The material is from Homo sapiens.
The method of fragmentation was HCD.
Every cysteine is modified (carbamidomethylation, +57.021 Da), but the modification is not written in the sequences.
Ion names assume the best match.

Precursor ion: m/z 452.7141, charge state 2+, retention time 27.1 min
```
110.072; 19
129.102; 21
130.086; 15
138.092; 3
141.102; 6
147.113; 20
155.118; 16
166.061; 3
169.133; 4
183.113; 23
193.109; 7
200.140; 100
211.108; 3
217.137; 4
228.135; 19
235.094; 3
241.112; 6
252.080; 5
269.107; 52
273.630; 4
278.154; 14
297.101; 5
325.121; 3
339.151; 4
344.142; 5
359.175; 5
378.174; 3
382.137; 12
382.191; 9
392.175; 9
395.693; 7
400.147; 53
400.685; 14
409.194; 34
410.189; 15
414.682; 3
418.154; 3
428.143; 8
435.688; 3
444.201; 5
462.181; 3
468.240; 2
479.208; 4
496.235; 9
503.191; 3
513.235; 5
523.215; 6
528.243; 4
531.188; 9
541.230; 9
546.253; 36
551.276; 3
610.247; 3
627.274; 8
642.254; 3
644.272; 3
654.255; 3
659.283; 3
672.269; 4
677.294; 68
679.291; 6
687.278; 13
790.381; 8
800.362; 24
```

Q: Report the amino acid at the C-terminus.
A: Residue: lysine (K).

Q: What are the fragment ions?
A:
  200.140 a2
  677.294 y5
  400.147 internal-MHM
  269.107 internal-MH
  546.253 y4
  409.194 y3
  129.102 y1-H2O
  147.113 y1
  110.072 imm(H)
  228.135 b2
  130.086 y1-NH3
  278.154 y2
  531.188 internal-MHMM
  496.235 b4
  382.191 internal-LMH
  790.381 y6
  627.274 b5
  395.693 y6(2+)
  241.112 internal-MH-CO
  444.201 prec-NH3(2+)
  513.235 internal-LMHM
  359.175 b3
  528.243 y4-H2O
  273.630 y4(2+)
  479.208 b4-NH3
  339.151 y5(2+)
  610.247 b5-NH3
  211.108 b2-NH3
  468.240 a4

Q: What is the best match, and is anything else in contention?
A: NLMHMMK 0.99

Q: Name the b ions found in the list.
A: b2, b3, b4 and b5.

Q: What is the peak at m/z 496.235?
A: m/z 496.235 represents b4, namely the first 4 residues (NLMH), charge 1+.